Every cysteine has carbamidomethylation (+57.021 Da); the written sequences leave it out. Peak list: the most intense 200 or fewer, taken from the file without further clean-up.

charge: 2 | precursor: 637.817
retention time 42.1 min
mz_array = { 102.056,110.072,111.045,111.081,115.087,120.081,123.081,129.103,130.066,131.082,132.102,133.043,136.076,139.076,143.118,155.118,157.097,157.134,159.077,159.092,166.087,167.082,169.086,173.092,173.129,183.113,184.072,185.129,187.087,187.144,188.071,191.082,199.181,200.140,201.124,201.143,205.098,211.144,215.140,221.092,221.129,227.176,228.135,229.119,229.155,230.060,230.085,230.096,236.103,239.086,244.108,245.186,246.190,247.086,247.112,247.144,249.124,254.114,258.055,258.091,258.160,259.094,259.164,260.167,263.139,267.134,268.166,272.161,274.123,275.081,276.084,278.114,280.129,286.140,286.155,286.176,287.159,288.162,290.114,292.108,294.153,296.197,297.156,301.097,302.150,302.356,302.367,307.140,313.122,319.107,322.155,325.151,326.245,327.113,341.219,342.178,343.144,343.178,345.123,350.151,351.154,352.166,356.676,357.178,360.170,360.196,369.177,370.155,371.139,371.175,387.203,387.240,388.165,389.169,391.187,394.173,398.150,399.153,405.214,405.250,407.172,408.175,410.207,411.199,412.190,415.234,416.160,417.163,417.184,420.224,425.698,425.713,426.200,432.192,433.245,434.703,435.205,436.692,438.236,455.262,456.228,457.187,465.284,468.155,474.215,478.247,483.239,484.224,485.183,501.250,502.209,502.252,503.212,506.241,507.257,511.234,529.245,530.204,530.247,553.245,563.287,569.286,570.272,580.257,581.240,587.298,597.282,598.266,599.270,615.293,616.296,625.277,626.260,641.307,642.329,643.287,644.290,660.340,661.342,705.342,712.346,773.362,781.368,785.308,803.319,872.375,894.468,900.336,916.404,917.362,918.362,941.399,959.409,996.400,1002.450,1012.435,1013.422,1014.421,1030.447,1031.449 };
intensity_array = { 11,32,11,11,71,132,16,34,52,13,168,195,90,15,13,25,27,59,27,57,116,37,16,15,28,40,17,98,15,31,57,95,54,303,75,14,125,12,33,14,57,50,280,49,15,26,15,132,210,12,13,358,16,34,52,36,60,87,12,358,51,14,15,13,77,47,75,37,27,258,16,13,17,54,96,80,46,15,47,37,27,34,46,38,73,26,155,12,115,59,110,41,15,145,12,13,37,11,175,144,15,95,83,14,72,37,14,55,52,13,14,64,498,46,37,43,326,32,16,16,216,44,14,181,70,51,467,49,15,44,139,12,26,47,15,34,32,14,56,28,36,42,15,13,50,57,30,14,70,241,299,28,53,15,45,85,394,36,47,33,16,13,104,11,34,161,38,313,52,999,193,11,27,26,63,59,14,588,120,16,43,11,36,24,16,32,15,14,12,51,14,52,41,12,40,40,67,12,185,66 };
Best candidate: NLCNIPCSALL
Confidence: 99%
Other contenders: -
Modified residues: only the fixed ones | Elemental formula: C53H91N15O17S2 | Calculated monoisotopic mass: 1273.6159 Da | Explained intensity: 50% | Backbone bonds with an ion: 9 of 10 | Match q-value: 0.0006 | Organism: Gallus gallus | Cleavage: one end was not made by the enzyme
Peak identities:
132.102 → y(1)
245.186 → y(2)
563.287 → y(5)
660.340 → y(6)
228.135 → b(2)
388.165 → b(3)
502.209 → b(4)
615.293 → b(5)
712.346 → b(6)
872.375 → b(7)
959.409 → b(8)
1030.447 → b(9)
227.176 → y(2)-H2O
642.329 → y(6)-H2O
370.155 → b(3)-H2O
371.139 → b(3)-NH3
485.183 → b(4)-NH3
597.282 → b(5)-H2O
598.266 → b(5)-NH3
941.399 → b(8)-H2O
1012.435 → b(9)-H2O
1013.422 → b(9)-NH3
200.140 → a(2)
360.170 → a(3)
474.215 → a(4)
587.298 → a(5)
1002.450 → a(9)
272.161 → int SAL
301.097 → int CSA-H2O
319.107 → int CSA
327.113 → int PCS-H2O
345.123 → int PCS
371.175 → int IPC
416.160 → int PCSA
432.192 → int CSAL
501.250 → int LCNI
529.245 → int PCSAL
133.043 → C(cam) immonium
201.143 → a(2) M+1
246.190 → y(2) M+1
389.169 → b(3) M+1
417.163 → int PCSA M+1
502.252 → int LCNI M+1
503.212 → b(4) M+1
530.247 → int PCSAL M+1
599.270 → b(5)-NH3 M+1
616.296 → b(5) M+1
661.342 → y(6) M+1
1014.421 → b(9)-NH3 M+1
1031.449 → b(9) M+1

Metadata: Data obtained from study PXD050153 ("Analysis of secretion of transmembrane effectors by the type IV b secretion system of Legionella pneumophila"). Sample origin: Legionella pneumophila. Peptides were produced with trypsin as the protease. Setup: Q Exactive, HCD.